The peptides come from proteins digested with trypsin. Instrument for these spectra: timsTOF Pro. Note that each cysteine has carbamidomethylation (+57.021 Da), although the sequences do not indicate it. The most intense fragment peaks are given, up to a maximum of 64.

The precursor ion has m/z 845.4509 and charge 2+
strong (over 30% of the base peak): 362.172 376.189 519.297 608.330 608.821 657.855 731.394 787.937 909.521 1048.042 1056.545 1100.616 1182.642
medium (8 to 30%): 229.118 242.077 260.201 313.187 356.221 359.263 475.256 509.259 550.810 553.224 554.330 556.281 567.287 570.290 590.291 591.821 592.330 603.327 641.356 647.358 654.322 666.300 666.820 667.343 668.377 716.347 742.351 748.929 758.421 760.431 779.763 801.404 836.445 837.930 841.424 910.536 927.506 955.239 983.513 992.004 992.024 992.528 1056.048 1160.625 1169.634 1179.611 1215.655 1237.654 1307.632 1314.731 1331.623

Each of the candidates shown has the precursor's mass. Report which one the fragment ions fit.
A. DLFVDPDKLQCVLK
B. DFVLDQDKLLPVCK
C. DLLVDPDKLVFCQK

Chosen: A (DLFVDPDKLQCVLK). The matched b and y ions number 18 for A, 8 for B and 3 for C.

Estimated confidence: firm
Matched peaks: 229.118: b2, 260.201: y2, 359.263: y3, 362.172: internal FVD, 376.189: b3, 475.256: b4, 519.297: y4, 550.810: y9++, 590.291: b5, 608.330: y10++, 647.358: y5, 657.855: y11++, 731.394: y12++, 760.431: y6, 787.937: y13++, 836.445: prec-H2O++, 1100.616: y9, 1215.655: y10, 1314.731: y11, 1331.623: b11